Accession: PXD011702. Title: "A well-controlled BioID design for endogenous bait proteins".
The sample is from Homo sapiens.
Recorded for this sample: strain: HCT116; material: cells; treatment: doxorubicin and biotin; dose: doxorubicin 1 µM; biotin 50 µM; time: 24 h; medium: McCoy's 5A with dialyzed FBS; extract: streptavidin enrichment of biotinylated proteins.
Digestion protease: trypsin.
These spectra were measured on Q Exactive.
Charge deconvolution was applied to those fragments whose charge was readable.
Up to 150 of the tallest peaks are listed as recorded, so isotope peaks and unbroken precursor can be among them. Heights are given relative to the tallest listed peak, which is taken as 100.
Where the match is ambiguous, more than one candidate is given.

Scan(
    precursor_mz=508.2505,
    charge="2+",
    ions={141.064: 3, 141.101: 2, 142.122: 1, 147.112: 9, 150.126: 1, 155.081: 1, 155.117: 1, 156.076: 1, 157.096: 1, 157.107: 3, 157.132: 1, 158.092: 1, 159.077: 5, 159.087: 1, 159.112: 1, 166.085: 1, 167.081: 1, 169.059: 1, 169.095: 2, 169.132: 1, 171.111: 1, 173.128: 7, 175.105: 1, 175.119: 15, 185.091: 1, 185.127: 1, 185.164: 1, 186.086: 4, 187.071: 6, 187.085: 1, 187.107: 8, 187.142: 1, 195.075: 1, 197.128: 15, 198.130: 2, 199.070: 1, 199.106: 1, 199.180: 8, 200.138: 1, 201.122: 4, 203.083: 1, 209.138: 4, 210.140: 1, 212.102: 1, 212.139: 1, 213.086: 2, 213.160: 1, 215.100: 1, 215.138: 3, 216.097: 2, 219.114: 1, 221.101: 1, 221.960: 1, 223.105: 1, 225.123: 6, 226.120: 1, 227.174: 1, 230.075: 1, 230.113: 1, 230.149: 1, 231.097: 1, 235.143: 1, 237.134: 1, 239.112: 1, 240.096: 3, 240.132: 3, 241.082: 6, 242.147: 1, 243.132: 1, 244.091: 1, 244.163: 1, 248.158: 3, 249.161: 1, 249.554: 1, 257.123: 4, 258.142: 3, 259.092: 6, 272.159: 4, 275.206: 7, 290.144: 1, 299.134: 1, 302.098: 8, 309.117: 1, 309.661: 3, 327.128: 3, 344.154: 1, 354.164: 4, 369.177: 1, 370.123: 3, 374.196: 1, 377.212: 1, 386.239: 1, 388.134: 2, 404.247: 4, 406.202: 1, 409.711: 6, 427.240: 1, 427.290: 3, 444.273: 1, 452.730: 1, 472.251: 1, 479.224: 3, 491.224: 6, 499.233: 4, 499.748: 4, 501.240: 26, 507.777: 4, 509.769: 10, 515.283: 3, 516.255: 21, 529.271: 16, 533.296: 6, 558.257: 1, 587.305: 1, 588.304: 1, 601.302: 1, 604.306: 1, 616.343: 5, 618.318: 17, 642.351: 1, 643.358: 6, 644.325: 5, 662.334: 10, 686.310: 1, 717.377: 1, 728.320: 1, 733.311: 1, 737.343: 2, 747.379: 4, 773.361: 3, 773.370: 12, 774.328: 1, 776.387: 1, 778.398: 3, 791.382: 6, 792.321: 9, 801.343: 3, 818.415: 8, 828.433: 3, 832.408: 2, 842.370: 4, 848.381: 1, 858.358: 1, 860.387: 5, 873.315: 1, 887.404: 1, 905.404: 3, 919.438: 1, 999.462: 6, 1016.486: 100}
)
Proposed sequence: [Gln->pyro-Glu]-QLEEEEKK 99%
Modifications: cyclisation to pyroglutamate on the N-terminus; Theoretical neutral mass: 1014.4870 Da; Explained intensity: 16%; Protein match: M-phase phosphoprotein 6 (MPHOSPH6, Q99547); Position in protein: 30-37; Precursor neutral mass: 1014.486 Da; Order not fixed by the main ion series: none
Peak labels:
147.11 y1 +K
275.21 y2 +K
404.25 y3 +E
533.30 y4 +E
662.33 y5 +E
791.38 y6 +E
452.73 y7^2 +L
225.12 b2 +[Gln->pyro-Glu]-QL
354.16 b3 +E
386.24 y3-H2O
515.28 y4-H2O
258.14 y4-H2O^2
644.33 y5-H2O
773.37 y6-H2O
197.13 a2
198.13 a2+i